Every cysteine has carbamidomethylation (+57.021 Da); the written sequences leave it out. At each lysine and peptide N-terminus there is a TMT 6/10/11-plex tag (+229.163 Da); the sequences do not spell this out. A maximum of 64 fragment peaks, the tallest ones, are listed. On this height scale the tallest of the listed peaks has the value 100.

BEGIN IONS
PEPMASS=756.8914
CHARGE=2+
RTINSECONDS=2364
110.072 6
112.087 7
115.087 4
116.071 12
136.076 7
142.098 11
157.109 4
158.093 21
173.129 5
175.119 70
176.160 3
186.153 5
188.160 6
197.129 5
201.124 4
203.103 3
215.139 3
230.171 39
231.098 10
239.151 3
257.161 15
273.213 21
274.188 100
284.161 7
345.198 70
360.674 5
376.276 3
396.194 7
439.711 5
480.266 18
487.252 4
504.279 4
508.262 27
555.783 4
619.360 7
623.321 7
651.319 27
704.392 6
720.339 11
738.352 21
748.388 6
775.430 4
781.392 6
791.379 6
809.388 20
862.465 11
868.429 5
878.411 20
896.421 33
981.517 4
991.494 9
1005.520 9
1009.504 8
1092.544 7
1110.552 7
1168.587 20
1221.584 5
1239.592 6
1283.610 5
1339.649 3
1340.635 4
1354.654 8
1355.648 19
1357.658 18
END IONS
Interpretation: DYESATLTEVR (prob. 99%)
Modifications: only the fixed ones; Formula: C62[13C]4H106N15[15N]O24; Monoisotopic mass: 1511.7670 Da; Error: +0.8 ppm; Share of listed intensity explained: 64%; Cleavages seen: 7 of 10; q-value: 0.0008; Protein: F-actin cross-linking protein (Actn2, Q5FW75); Residues: 428-438; Measured neutral mass: 1511.768 Da; Stretches of unproven order: E3-T6
Labelled peaks: 175.119 -> y1 | 274.188 -> y2 | 504.279 -> y4 | 1005.520 -> y9 | 1168.587 -> y10 | 345.198 -> b1 | 508.262 -> b2 | 896.421 -> b6 | 1009.504 -> b7 | 1110.552 -> b8 | 1239.592 -> b9 | 157.109 -> y1-18 | 158.093 -> y1-17 | 257.161 -> y2-17 | 487.252 -> y4-17 | 878.411 -> b6-18 | 991.494 -> b7-18 | 1092.544 -> b8-18 | 1221.584 -> b9-18 | 480.266 -> a2 | 868.429 -> a6 | 981.517 -> a7 | 197.129 -> internal TL-18 | 203.103 -> internal TE-28 | 215.139 -> internal TL | 231.098 -> internal TE | 112.087 -> imm. R-17 | 136.076 -> imm. Y | 230.171 -> cleaved tag

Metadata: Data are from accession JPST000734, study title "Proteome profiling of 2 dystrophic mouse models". The sample derives from Mus musculus. Recorded for this sample: strain: C57BL/6 background; material: tibialis anterior muscle; health: mixed: healthy and Duchenne muscular dystrophy models; time: 80 weeks of age; multiplexed genotypes: wild type, mdx, mdx52 (3 mice each); fraction: IEF fraction 30. Digest: trypsin. The spectra come from Q Exactive, and fragmentation was by HCD.